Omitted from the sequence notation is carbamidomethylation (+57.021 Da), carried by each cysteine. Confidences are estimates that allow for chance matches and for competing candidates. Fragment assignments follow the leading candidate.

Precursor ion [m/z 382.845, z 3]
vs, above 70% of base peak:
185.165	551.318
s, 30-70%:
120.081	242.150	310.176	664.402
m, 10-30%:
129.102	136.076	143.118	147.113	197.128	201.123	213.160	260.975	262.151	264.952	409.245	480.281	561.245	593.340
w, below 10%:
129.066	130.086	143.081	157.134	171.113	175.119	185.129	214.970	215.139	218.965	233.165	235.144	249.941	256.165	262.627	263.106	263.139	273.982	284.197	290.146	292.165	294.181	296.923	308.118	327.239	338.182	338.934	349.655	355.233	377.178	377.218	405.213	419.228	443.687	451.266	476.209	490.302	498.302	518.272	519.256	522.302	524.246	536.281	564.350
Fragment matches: y(1) = 175.119, y(4) = 561.245, y(5)²⁺ = 349.655, y(7)²⁺ = 443.687, a(2) = 233.165, imm(F) = 120.081
Assignment: FLGMHPCER, highly likely, 90%
PTMs: only the fixed ones; Formula: C49H75N15O13S2; Calculated mass: 1145.5110 Da; Bonds covered: 4 of 8; From protein: Coatomer subunit gamma-1 (COPG1, Q9Y678); Location: 807-815; Species: Homo sapiens; Observed mass: 1145.513 Da; Order not shown by the fragments: F1-L2, G3-M4, P6-E8

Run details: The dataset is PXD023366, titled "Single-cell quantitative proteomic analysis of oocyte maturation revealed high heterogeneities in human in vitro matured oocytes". Sample organism: Homo sapiens. Experimental condition: material: oocyte (single cell); time: metaphase II; treatment: in vitro maturation. The peptides come from proteins digested with trypsin. Instrument: Q Exactive HF, HCD.